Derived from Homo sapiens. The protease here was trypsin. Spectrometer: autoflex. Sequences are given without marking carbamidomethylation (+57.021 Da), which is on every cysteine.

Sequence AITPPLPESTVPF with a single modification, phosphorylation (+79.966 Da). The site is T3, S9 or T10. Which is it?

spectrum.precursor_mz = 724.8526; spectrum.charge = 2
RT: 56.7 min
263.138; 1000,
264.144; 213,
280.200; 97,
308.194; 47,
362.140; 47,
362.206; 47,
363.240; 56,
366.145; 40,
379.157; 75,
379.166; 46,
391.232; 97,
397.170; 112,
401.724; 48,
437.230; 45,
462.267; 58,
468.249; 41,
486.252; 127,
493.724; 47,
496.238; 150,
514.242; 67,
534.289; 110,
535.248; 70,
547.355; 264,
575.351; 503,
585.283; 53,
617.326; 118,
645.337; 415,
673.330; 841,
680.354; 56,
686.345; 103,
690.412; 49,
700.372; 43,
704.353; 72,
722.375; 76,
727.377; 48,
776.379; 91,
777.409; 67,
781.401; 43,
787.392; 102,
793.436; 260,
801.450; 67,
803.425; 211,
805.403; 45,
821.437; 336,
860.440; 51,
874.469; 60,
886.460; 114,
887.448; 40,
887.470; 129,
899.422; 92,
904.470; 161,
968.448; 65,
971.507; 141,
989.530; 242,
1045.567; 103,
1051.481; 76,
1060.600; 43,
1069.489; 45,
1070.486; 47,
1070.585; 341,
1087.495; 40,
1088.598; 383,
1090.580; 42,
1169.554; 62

The modification is placed on T3, which gives AIT(ph)PPLPESTVPF. The signal assigned to b6 at 673.330, y7 at 776.379 and b8 at 899.422 is compatible with T3 and not with S9. Supporting ion data: b6 at 673.330, y7 at 776.379 and b8 at 899.422. Fit: T3, not T10.

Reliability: confident
Fragment ions: 263.138 [y2] | 308.194 [internal PPL] | 362.206 [y3] | 366.145 [b3] | 462.267 [b5-H3PO4] | 534.289 [internal PPLPE] | 575.351 [b6-H3PO4] | 645.337 [a6] | 673.330 [b6] | 776.379 [y7] | 801.450 [b8-H3PO4] | 899.422 [b8] | 968.448 [b9-H2O] | 989.530 [b10-H3PO4] | 1069.489 [b10-H2O] | 1070.486 [b10-H2O M+1] | 1087.495 [b10] | 1088.598 [b11-H3PO4]